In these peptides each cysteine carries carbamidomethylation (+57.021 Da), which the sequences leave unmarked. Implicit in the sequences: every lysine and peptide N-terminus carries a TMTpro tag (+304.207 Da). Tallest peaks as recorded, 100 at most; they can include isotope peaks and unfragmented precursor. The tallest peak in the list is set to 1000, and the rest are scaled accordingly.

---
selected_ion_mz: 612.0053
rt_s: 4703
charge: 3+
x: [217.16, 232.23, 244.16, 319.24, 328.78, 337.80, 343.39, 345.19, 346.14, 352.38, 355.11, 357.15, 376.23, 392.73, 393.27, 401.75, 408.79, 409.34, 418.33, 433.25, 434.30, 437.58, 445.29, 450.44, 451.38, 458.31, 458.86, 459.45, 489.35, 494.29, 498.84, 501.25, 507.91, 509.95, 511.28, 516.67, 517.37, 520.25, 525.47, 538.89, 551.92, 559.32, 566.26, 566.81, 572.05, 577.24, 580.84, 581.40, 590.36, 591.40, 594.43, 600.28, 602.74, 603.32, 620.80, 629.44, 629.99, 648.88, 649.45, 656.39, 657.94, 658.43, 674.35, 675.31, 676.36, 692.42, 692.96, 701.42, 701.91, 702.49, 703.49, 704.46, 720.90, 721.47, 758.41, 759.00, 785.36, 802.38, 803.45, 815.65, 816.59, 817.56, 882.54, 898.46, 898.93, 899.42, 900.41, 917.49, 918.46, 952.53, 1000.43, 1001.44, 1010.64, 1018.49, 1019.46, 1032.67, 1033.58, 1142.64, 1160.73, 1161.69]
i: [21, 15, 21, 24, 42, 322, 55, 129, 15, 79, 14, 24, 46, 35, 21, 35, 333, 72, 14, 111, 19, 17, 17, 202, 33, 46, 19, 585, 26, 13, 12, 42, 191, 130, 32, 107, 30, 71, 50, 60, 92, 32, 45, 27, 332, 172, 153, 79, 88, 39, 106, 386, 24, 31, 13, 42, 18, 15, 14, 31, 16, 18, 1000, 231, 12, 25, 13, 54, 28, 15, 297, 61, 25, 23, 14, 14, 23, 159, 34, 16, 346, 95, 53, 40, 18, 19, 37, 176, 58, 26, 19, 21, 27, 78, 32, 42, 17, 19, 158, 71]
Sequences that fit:
- LATLLTDQPGSGGSGR | 0.99
Modified residues: only the fixed ones; Molecular formula: C71[13C]7H133N21[15N]2O27; Theoretical neutral mass: 1832.9917 Da; Share of listed intensity explained: 70%; Backbone bonds with an ion: 12 of 15; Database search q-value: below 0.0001; Protein: Uncharacterized protein (KY5_4892c, A0A291QDM4); Measured neutral mass: 1832.994 Da; Residues whose order the peaks leave open: L1-A2, S14-R16
Fragment assignments:
217.16 → y5++
319.24 → y3
337.80 → y8++
376.23 → y4
401.75 → y9++
408.79 → b5++
433.25 → y5
434.30 → y5 isotope
450.44 → y10-H2O++ or b6-H2O++
459.45 → y10++
489.35 → b2
509.95 → y11++
520.25 → y6
559.32 → y7-H2O
566.26 → y12++
572.05 → b8-H2O++
577.24 → y7
580.84 → b8++
590.36 → b3
591.40 → b3 isotope
629.44 → b9++
674.35 → y8
675.31 → y8 isotope
701.42 → b11++
703.49 → b4
704.46 → b4 isotope
785.36 → y9-NH3
802.38 → y9
803.45 → y9 isotope
816.59 → b5
817.56 → b5 isotope
900.41 → y10-NH3
917.49 → y10
918.46 → y10 isotope
1001.44 → y11-NH3
1018.49 → y11
1019.46 → y11 isotope
1032.67 → b7
1033.58 → b7 isotope
1160.73 → b8
1161.69 → b8 isotope

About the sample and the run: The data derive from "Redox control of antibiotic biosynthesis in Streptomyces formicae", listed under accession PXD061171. The sample is from Streptomyces formicae. The sample: material: whole-cell biomass; medium: SFM agar; time: 5 days growth. Protein cleavage by trypsin. The spectra come from Orbitrap Eclipse, and fragmentation was by CID. Fragment m/z values are accurate only to about 0.5.